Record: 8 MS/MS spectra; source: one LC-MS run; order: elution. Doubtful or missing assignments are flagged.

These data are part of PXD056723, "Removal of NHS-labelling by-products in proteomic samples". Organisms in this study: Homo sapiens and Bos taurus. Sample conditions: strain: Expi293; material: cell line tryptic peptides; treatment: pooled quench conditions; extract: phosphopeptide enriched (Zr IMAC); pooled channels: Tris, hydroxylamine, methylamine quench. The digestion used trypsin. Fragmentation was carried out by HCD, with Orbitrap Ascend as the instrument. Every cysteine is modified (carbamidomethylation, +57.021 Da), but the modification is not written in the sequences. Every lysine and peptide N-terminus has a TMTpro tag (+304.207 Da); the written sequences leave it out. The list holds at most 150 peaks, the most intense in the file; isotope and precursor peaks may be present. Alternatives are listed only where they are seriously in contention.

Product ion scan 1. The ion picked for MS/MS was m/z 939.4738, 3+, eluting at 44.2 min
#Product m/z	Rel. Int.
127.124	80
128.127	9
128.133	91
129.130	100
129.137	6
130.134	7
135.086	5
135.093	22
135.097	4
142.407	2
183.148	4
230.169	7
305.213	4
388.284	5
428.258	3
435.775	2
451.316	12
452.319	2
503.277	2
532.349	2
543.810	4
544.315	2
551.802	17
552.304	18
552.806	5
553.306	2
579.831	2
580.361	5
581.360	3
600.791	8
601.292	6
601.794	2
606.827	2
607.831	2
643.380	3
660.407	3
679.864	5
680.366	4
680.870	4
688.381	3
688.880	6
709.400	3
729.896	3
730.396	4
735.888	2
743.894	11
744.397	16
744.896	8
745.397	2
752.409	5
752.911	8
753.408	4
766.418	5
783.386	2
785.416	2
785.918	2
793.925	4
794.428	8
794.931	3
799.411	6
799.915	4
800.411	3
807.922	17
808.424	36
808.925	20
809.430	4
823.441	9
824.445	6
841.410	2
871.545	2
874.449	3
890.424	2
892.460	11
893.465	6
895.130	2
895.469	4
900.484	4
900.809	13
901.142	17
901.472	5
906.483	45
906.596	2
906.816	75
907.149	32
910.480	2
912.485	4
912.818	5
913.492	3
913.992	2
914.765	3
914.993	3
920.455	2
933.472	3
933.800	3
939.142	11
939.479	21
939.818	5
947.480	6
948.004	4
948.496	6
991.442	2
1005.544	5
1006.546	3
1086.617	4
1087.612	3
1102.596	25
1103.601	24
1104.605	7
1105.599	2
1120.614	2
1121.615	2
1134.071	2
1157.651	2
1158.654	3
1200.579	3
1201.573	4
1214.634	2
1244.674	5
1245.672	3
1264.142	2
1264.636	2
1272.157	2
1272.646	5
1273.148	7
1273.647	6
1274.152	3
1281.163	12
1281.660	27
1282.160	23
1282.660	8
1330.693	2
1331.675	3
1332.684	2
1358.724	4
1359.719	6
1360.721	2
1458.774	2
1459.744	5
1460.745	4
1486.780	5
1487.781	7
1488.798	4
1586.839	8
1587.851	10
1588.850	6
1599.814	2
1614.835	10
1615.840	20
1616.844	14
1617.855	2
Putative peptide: ARQPLSEASNQQPLS[+79.9663]GGEEK via the M+2 peak (confidence 0.95)
Mods: phosphorylation on S15
Species: Homo sapiens
Residues whose order the peaks leave open: A1-R2, P4-L5, S6-E7, P13-S15
Interpreted peaks: 451.316 (y1) | 580.361 (y2) | 709.400 (y3) | 766.418 (y4) | 823.441 (y5) | 1200.579 (y8) | 600.791 (y8 2+) | 532.349 (b2) | 660.407 (b3) | 435.775 (b5 2+) | 1086.617 (b7) | 543.810 (b7 2+) | 1157.651 (b8) | 1244.674 (b9) | 1358.724 (b10) | 679.864 (b10 2+) | 1486.780 (b11) | 743.894 (b11 2+) | 1614.835 (b12) | 807.922 (b12 2+) | 892.460 (y6-H3PO4) | 1005.544 (y7-H3PO4) | 503.277 (y7-H3PO4 2+) | 1102.596 (y8-H3PO4) | 551.802 (y8-H3PO4 2+) | 643.380 (b3-NH3) | 799.411 (b12-NH3 2+) | 1586.839 (a12) | 305.213 (cleaved tag) | 127.124 (reporter) | 128.127 (reporter) | 128.133 (reporter) | 129.130 (reporter) | 129.137 (reporter) | 130.134 (reporter) | 452.319 (y1 M+1) | 544.315 (b7 2+ M+1) | 552.304 (y8-H3PO4 2+ M+1) | 552.806 (y8-H3PO4 2+ M+2) | 553.306 (y8-H3PO4 2+ M+3) | 581.360 (y2 M+1) | 601.292 (y8 2+ M+1) | 601.794 (y8 2+ M+2) | 680.366 (b10 2+ M+1) | 680.870 (b10 2+ M+2) | 744.397 (b11 2+ M+1) | 744.896 (b11 2+ M+2) | 745.397 (b11 2+ M+3) | 799.915 (b12-NH3 2+ M+1) | 800.411 (b12-NH3 2+ M+2) | 808.424 (b12 2+ M+1) | 808.925 (b12 2+ M+2) | 809.430 (b12 2+ M+3) | 824.445 (y5 M+1) | 893.465 (y6-H3PO4 M+1) | 1006.546 (y7-H3PO4 M+1) | 1087.612 (b7 M+1) | 1103.601 (y8-H3PO4 M+1) | 1104.605 (y8-H3PO4 M+2) | 1158.654 (b8 M+1) | 1201.573 (y8 M+1) | 1245.672 (b9 M+1) | 1359.719 (b10 M+1) | 1360.721 (b10 M+2) | 1487.781 (b11 M+1) | 1587.851 (a12 M+1) | 1588.850 (a12 M+2) | 1615.840 (b12 M+1) | 1616.844 (b12 M+2) | 1617.855 (b12 M+3)

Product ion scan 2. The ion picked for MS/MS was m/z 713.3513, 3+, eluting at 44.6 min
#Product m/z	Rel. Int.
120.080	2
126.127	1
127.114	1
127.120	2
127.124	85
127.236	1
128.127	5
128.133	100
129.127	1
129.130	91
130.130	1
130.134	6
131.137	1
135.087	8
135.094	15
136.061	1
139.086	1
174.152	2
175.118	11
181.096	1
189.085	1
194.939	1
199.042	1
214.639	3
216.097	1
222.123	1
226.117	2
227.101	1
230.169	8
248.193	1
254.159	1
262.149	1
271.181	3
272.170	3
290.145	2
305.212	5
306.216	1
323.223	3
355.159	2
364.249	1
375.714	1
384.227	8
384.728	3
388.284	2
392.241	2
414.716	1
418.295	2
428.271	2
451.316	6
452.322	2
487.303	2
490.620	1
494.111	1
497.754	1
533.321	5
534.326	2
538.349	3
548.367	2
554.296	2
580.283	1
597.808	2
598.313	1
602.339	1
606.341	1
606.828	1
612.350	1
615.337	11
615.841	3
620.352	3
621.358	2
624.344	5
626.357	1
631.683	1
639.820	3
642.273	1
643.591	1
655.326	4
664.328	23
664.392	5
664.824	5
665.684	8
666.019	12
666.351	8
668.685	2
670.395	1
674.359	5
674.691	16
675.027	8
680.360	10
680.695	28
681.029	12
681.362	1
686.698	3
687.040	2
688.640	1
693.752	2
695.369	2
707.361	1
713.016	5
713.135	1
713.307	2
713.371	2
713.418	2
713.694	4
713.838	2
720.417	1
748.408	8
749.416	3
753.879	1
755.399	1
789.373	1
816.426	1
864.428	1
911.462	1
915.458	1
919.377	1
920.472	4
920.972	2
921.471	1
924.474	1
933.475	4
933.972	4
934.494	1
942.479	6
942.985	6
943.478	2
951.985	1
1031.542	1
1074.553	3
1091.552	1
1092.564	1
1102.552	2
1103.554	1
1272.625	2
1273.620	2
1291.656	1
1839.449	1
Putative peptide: LDSQPQETS[+79.9663]PELPRR via the M+1 peak (confidence 0.85) or LDSQPQET[+79.9663]SPELPRR via the M+1 peak (confidence 0.15)
The fragments leave the site open.
Mods: phosphorylation on S9
Species: Homo sapiens
Residues whose order the peaks leave open: P5-E7, T8-S9, P13-R14
Interpreted peaks (top candidate): 175.118 (y1) | 428.271 (y3) | 214.639 (y3 2+) | 271.181 (y4 2+) | 670.395 (y5) | 384.227 (y6 2+) | 418.295 (b1) | 533.321 (b2) | 620.352 (b3) | 748.408 (b4) | 1102.552 (b7) | 375.714 (y6-NH3 2+) | 597.808 (y10-H3PO4 2+) | 1291.656 (y11-H3PO4) | 753.879 (y13-H3PO4 2+) | 602.339 (b3-H2O) | 1272.625 (b9-H3PO4) | 720.417 (a4) | 680.360 (p-H3PO4 3+) | 713.016 (p 3+) | 355.159 (int PQE) | 305.212 (cleaved tag) | 126.127 (reporter) | 127.120 (reporter) | 127.124 (reporter) | 128.127 (reporter) | 128.133 (reporter) | 129.127 (reporter) | 129.130 (reporter) | 130.130 (reporter) | 130.134 (reporter) | 131.137 (reporter) | 306.216 (cleaved tag M+1) | 384.728 (y6 2+ M+1) | 534.326 (b2 M+1) | 598.313 (y10-H3PO4 2+ M+1) | 621.358 (b3 M+1) | 680.695 (p-H3PO4 3+ M+1) | 681.029 (p-H3PO4 3+ M+2) | 681.362 (p-H3PO4 3+ M+3) | 749.416 (b4 M+1) | 1103.554 (b7 M+1) | 1273.620 (b9-H3PO4 M+1)

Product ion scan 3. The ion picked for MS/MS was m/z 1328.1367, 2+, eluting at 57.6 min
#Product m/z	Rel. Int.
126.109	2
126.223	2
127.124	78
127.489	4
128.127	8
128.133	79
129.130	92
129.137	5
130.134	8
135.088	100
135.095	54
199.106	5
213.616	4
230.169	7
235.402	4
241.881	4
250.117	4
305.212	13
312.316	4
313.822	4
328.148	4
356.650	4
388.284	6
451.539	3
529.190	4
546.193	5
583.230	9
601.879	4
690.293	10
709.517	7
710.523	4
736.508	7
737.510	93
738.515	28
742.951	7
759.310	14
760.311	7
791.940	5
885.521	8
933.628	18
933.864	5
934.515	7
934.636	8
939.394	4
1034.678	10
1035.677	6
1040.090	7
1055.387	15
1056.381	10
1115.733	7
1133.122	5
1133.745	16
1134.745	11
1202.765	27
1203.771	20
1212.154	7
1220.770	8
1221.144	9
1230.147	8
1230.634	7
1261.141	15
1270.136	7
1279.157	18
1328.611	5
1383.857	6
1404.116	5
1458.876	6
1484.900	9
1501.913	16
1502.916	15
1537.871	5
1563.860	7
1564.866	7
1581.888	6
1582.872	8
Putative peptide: KPVTVS[+79.9663]PTTPTS[+79.9663]PTEGEAS via the M+1 peak (confidence 0.55) or KPVTVSPTT[+79.9663]PTS[+79.9663]PTEGEAS via the M+1 peak (confidence 0.20) or KPVTVSPT[+79.9663]TPTS[+79.9663]PTEGEAS via the M+1 peak (confidence 0.10)
The fragments leave the site open.
Species: Homo sapiens
Interpreted peaks (top candidate): 690.293 (y7) | 1055.387 (y10) | 737.510 (b1) | 933.628 (b3) | 1034.678 (b4) | 1133.745 (b5) | 759.310 (y8-H3PO4) | 1115.733 (b5-H2O) | 1202.765 (b6-H3PO4) | 1501.913 (b9-H3PO4) | 1581.888 (b9-H2O) | 1582.872 (b9-NH3) | 791.940 (b9-NH3 2+) | 709.517 (a1) | 199.106 (int PT) | 328.148 (int PTE) | 305.212 (cleaved tag) | 127.124 (reporter) | 128.127 (reporter) | 128.133 (reporter) | 129.130 (reporter) | 129.137 (reporter) | 130.134 (reporter) | 710.523 (a1 M+1) | 738.515 (b1 M+1) | 760.311 (y8-H3PO4 M+1) | 934.636 (b3 M+1) | 1035.677 (b4 M+1) | 1056.381 (y10 M+1) | 1134.745 (b5 M+1) | 1203.771 (b6-H3PO4 M+1) | 1502.916 (b9-H3PO4 M+1)

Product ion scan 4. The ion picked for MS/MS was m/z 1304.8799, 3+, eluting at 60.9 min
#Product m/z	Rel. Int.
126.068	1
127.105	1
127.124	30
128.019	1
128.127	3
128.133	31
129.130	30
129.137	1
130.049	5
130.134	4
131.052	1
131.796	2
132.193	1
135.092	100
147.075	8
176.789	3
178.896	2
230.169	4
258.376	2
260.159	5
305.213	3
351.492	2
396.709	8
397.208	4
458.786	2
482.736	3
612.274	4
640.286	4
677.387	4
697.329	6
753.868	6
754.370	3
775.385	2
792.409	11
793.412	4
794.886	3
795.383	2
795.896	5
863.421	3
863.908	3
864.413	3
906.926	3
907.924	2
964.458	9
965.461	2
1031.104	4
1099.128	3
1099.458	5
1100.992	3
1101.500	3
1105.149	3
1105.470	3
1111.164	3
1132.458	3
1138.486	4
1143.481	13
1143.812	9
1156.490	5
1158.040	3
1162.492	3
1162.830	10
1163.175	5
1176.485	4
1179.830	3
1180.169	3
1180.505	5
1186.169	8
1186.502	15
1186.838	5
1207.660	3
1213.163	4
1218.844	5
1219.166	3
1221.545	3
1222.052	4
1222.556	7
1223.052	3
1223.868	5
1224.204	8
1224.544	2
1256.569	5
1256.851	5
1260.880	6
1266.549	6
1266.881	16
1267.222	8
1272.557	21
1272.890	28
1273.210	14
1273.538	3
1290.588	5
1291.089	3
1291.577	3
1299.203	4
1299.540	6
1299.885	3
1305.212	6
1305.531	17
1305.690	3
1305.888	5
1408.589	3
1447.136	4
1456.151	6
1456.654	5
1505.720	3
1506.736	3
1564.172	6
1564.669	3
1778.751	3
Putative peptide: TRDDGDEEGLLT[+79.9663]HSEEELEHSQDTDADDGALQ via the M+1 peak (confidence 0.85)
Mods: phosphorylation on T12
Species: Homo sapiens
Residues whose order the peaks leave open: T1-D3, G5-D6, T12-A30
Interpreted peaks: 147.075 (y1) | 260.159 (y2) | 677.387 (b3) | 792.409 (b4) | 396.709 (b4 2+) | 964.458 (b6) | 482.736 (b6 2+) | 1222.556 (b8) | 640.286 (b9 2+) | 1505.720 (b11) | 775.385 (b4-NH3) | 794.886 (b12-H3PO4 2+) | 863.421 (b13-H3PO4 2+) | 906.926 (b14-H3PO4 2+) | 1221.545 (b19-H3PO4 2+) | 305.213 (cleaved tag) | 127.124 (reporter) | 128.127 (reporter) | 128.133 (reporter) | 129.130 (reporter) | 129.137 (reporter) | 130.134 (reporter) | 397.208 (b4 2+ M+1) | 793.412 (b4 M+1) | 795.383 (b12-H3PO4 2+ M+1) | 965.461 (b6 M+1) | 1222.052 (b19-H3PO4 2+ M+1) | 1506.736 (b11 M+1)

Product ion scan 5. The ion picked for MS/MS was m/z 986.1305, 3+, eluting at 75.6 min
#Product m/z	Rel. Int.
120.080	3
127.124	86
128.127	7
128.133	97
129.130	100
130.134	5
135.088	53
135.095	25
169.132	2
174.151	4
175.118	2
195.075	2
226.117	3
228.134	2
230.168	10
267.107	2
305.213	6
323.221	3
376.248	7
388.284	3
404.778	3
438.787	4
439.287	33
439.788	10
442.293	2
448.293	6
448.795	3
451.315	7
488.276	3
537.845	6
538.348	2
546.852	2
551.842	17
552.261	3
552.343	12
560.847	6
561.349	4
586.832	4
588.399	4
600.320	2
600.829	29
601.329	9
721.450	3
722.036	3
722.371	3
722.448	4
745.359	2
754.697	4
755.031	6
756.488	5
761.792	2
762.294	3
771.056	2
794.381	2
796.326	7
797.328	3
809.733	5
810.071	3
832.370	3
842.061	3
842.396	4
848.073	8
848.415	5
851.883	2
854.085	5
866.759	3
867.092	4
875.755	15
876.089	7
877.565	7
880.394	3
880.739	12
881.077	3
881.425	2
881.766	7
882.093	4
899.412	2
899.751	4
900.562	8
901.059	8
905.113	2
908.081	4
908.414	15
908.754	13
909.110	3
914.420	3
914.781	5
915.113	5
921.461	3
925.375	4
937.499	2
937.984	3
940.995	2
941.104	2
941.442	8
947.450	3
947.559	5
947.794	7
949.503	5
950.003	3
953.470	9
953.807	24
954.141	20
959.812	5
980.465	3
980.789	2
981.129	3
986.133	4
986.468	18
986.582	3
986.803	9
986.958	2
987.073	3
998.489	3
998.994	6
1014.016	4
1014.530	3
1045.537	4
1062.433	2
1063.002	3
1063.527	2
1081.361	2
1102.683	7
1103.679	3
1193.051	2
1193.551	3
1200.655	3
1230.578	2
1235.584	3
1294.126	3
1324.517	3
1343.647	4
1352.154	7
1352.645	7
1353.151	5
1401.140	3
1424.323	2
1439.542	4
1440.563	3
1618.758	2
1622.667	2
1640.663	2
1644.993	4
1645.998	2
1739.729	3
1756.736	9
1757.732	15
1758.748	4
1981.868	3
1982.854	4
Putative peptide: AKS[+79.9663]PQPPVEEEDEHFDDTVV (confidence 0.80)
Interpreted peaks: 832.370 (y7) | 1756.736 (y15) | 1981.868 (y17) | 376.248 (b1) | 404.778 (b2 2+) | 488.276 (b3 2+) | 1200.655 (b5) | 600.829 (b5 2+) | 998.489 (b12 2+) | 1063.002 (b13 2+) | 877.565 (b3-H3PO4) | 439.287 (b3-H3PO4 2+) | 1102.683 (b5-H3PO4) | 551.842 (b5-H3PO4 2+) | 949.503 (b12-H3PO4 2+) | 1014.016 (b13-H3PO4 2+) | 947.559 (a3) | 953.470 (p-H3PO4 3+) | 980.465 (p-NH3 3+) | 986.133 (p 3+) | 552.261 (int PPVEE) | 120.080 (immonium F) | 305.213 (cleaved tag) | 127.124 (reporter) | 128.127 (reporter) | 128.133 (reporter) | 129.130 (reporter) | 130.134 (reporter) | 439.788 (b3-H3PO4 2+ M+1) | 552.343 (b5-H3PO4 2+ M+1) | 601.329 (b5 2+ M+1) | 950.003 (b12-H3PO4 2+ M+1) | 953.807 (p-H3PO4 3+ M+1) | 954.141 (p-H3PO4 3+ M+2) | 998.994 (b12 2+ M+1) | 1103.679 (b5-H3PO4 M+1) | 1757.732 (y15 M+1) | 1758.748 (y15 M+2)

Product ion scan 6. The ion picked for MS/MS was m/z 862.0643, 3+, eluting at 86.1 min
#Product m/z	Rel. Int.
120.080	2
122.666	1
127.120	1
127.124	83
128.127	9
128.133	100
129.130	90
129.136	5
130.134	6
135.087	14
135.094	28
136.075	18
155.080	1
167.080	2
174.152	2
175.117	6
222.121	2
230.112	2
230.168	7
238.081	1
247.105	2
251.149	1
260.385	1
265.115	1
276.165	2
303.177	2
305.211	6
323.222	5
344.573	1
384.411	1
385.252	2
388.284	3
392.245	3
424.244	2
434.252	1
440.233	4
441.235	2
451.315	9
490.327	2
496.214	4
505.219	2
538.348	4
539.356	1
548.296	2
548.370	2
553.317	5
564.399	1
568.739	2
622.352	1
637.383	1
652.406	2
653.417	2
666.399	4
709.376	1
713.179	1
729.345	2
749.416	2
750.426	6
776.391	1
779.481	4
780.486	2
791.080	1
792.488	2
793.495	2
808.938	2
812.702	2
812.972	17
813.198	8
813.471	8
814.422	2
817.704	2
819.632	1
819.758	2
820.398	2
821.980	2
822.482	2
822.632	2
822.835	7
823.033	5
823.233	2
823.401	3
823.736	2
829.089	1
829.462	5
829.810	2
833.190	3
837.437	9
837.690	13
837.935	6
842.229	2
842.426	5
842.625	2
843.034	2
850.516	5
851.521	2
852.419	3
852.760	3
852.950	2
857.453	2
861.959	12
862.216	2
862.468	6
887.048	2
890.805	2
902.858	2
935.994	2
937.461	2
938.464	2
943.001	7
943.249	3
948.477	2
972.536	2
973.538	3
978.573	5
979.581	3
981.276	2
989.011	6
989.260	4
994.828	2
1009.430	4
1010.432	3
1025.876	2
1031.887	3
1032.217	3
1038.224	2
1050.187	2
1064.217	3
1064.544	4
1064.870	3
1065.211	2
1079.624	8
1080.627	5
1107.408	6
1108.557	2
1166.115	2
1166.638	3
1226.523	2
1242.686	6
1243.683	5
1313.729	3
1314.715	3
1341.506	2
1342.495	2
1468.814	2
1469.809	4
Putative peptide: SS[+79.9663]SSGSDDYAYTQALLLHQR via the M+1 peak (confidence 0.50) or SSS[+79.9663]SGSDDYAYTQALLLHQR via the M+1 peak (confidence 0.45)
The fragments leave the site open.
Interpreted peaks (top candidate): 175.117 (y1) | 303.177 (y2) | 440.233 (y3) | 553.317 (y4) | 666.399 (y5) | 779.481 (y6) | 850.516 (y7) | 978.573 (y8) | 1079.624 (y9) | 1242.686 (y10) | 1313.729 (y11) | 392.245 (b1) | 1107.408 (b8) | 1341.506 (b10) | 548.296 (b3-H3PO4) | 1009.430 (b8-H3PO4) | 136.075 (immonium Y) | 305.211 (cleaved tag) | 127.120 (reporter) | 127.124 (reporter) | 128.127 (reporter) | 128.133 (reporter) | 129.130 (reporter) | 129.136 (reporter) | 130.134 (reporter) | 441.235 (y3 M+1) | 780.486 (y6 M+1) | 851.521 (y7 M+1) | 979.581 (y8 M+1) | 1010.432 (b8-H3PO4 M+1) | 1080.627 (y9 M+1) | 1243.683 (y10 M+1)

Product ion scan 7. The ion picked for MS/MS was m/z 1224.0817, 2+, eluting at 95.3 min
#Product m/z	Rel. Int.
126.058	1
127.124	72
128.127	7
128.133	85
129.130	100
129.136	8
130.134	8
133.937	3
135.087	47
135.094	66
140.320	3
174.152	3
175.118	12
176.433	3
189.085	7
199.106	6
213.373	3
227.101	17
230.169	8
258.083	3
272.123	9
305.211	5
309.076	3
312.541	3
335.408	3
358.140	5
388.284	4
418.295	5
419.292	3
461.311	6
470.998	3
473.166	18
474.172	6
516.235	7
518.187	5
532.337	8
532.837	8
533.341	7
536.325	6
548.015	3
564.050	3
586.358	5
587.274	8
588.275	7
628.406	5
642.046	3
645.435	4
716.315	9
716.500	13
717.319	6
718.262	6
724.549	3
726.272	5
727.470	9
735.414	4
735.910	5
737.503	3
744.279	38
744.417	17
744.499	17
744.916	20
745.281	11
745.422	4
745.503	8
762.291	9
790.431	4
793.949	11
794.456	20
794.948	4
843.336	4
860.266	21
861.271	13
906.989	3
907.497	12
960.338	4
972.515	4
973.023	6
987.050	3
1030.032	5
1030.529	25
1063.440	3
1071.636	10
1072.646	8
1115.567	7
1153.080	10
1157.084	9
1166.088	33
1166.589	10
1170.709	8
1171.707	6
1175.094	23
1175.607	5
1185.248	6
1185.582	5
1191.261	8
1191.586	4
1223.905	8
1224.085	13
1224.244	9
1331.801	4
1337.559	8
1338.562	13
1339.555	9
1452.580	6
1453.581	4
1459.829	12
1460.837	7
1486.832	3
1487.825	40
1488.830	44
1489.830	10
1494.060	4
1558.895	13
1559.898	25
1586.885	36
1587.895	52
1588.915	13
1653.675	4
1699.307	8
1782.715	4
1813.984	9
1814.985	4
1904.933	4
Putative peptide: RLAVPTEVSTEVPEMDTS[+79.9663]T via the M+1 peak (confidence 0.70) or RLAVPTEVSTEVPEMDT[+79.9663]ST via the M+1 peak (confidence 0.25)
The fragments leave the site open.
Species: Homo sapiens
Interpreted peaks (top candidate): 860.266 (y7) | 461.311 (b1) | 645.435 (b3) | 744.499 (b4) | 1071.636 (b7) | 1170.709 (b8) | 1487.825 (b11) | 744.417 (b11 2+) | 1586.885 (b12) | 793.949 (b12 2+) | 906.989 (b14 2+) | 972.515 (b15 2+) | 1030.032 (b16 2+) | 189.085 (y2-H3PO4) | 762.291 (y7-H3PO4) | 628.406 (b3-NH3) | 727.470 (b4-NH3) | 735.414 (b11-H2O 2+) | 735.910 (b11-NH3 2+) | 716.500 (a4) | 1459.829 (a11) | 1558.895 (a12) | 358.140 (int PEM) | 473.166 (int PEMD) | 305.211 (cleaved tag) | 127.124 (reporter) | 128.127 (reporter) | 128.133 (reporter) | 129.130 (reporter) | 129.136 (reporter) | 130.134 (reporter) | 474.172 (int PEMD M+1) | 744.916 (b11 2+ M+1) | 745.422 (b11 2+ M+2) | 794.456 (b12 2+ M+1) | 861.271 (y7 M+1) | 907.497 (b14 2+ M+1) | 973.023 (b15 2+ M+1) | 1030.529 (b16 2+ M+1) | 1072.646 (b7 M+1) | 1171.707 (b8 M+1) | 1460.837 (a11 M+1) | 1488.830 (b11 M+1) | 1489.830 (b11 M+2) | 1559.898 (a12 M+1) | 1587.895 (b12 M+1)

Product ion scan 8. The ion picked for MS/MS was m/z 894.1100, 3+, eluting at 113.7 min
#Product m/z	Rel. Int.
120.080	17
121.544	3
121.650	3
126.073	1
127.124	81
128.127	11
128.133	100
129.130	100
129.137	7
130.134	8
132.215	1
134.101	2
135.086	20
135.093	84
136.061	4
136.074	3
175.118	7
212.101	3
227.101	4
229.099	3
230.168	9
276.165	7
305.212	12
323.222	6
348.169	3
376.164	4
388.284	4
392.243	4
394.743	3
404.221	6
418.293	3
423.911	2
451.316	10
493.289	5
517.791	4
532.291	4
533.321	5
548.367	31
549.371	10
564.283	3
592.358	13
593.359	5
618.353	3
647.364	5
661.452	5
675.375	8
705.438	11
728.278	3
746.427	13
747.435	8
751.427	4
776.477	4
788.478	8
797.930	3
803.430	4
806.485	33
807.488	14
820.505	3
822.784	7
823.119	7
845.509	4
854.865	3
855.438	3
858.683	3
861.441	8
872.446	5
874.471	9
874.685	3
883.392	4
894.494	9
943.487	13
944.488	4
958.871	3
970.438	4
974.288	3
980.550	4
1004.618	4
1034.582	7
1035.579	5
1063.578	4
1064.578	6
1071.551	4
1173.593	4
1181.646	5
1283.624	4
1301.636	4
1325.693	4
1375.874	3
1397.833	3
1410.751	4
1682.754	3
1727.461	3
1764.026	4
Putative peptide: STVLTPMFVETQAS[+79.9663]QGTLQTR via the M+1 peak (confidence 0.99)
Mods: phosphorylation on S14
Species: Homo sapiens
Residues whose order the peaks leave open: P6-M7, V9-A13, T17-L18
Interpreted peaks: 175.118 (y1) | 276.165 (y2) | 404.221 (y3) | 618.353 (y5) | 675.375 (y6) | 803.430 (y7) | 970.438 (y8) | 392.243 (b1) | 493.289 (b2) | 592.358 (b3) | 705.438 (b4) | 806.485 (b5) | 1034.582 (b7) | 1181.646 (b8) | 872.446 (y8-H3PO4) | 943.487 (y9-H3PO4) | 1071.551 (y10-H3PO4) | 1301.636 (y12-H3PO4) | 788.478 (b5-H2O) | 376.164 (int PMF) | 120.080 (immonium F) | 305.212 (cleaved tag) | 127.124 (reporter) | 128.127 (reporter) | 128.133 (reporter) | 129.130 (reporter) | 129.137 (reporter) | 130.134 (reporter) | 593.359 (b3 M+1) | 807.488 (b5 M+1) | 944.488 (y9-H3PO4 M+1) | 1035.579 (b7 M+1)